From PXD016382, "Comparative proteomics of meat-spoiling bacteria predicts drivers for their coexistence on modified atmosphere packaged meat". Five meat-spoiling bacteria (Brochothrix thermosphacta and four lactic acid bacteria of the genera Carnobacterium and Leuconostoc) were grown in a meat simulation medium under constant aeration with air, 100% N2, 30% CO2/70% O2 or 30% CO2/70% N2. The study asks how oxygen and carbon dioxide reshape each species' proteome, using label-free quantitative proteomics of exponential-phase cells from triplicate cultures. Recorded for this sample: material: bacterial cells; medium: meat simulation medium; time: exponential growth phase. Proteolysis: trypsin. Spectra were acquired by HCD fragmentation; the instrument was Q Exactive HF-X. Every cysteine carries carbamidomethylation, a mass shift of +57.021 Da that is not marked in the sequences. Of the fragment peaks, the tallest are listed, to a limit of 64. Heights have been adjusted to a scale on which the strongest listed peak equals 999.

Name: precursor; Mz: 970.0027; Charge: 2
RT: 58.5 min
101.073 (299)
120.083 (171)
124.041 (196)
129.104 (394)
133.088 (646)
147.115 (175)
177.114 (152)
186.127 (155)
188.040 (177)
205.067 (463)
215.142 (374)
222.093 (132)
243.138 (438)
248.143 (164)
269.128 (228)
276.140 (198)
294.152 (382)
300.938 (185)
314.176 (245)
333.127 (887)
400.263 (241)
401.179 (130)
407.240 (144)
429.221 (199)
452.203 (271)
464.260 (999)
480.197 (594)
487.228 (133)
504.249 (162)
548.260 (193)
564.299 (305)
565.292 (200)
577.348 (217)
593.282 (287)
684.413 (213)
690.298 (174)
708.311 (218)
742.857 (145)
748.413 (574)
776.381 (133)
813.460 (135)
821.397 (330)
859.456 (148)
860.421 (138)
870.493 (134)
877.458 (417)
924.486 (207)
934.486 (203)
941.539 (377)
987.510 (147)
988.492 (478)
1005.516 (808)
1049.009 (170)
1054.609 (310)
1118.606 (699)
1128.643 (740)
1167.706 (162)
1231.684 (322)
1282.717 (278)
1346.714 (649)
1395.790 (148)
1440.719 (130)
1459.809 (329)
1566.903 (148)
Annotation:
464.260,y4
333.127,b3
1005.516,y9
1118.606,y10
1346.714,y12
480.197,b4
748.413,y7
988.492,y9-NH3
205.067,b2
877.458,y8
129.104,y1-H2O
294.152,y2
821.397,b7
1459.809,y13
1231.684,y11
1054.609,y10-CH4SO
101.073,Q immonium
593.282,b5
1282.717,y12-CH4SO
452.203,a4
400.263,y4-CH4SO
269.128,b3-CH4SO
708.311,b6
577.348,y5
684.413,y7-CH4SO
934.486,b8
565.292,a5
276.140,y2-H2O
147.115,y1
690.298,b6-H2O
120.083,F immonium
504.249,int. QFLD
859.456,y15-NH3^2
987.510,y9-H2O
407.240,y3
860.421,y8-NH3
813.460,y8-CH4SO
Proposed peptide: GM(+15.99)QFLDLIQEGNIGLM(+15.99)K - 60%; GM(+15.99)QFLDLIQEGNLGLM(+15.99)K - 35%
Mass alone cannot separate the I and L versions.
Observed mass: 1937.991 Da